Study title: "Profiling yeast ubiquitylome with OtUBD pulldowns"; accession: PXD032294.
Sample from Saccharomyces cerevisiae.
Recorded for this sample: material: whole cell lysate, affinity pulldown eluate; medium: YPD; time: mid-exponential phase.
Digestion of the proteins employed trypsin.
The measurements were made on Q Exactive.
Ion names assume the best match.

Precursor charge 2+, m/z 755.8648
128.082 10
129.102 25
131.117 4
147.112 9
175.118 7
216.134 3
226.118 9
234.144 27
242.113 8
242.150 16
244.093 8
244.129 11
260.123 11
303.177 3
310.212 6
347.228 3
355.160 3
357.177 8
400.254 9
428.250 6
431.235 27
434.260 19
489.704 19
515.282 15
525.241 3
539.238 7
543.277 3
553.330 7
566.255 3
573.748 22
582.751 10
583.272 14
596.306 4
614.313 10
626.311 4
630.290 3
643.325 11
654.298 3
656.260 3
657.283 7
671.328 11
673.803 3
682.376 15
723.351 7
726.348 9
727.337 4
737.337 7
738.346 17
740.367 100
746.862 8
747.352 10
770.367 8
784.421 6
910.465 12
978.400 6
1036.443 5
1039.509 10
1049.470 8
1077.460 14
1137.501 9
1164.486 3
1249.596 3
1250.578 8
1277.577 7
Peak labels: 234.144 -> y2, 129.102 -> y1-H2O, 573.748 -> b11-H2O^2+, 434.260 -> y4, 489.704 -> b9^2+, 1077.460 -> b10, 582.751 -> b11^2+, 747.352 -> precursor-NH3^2+, 147.112 -> y1, 1049.470 -> a10, 746.862 -> precursor-H2O^2+, 539.238 -> b10^2+, 1277.577 -> b12, 978.400 -> b9, 673.803 -> b13-H2O^2+, 347.228 -> y3, 1249.596 -> a12, 656.260 -> b6, 216.134 -> y2-H2O, 630.290 -> b12-H2O^2+
Interpretation: [Gln->pyro-Glu]-QGESDRHNAVSLSK, 90%
Modifications: cyclisation to pyroglutamate on the N-terminus; Elemental formula: C61H99N21O24; Calculated monoisotopic mass: 1509.7172 Da; Precursor mass error: -1.4 ppm; Intensity explained: 31%; Cleavages seen: 6 of 13; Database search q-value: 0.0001; Organism: Saccharomyces cerevisiae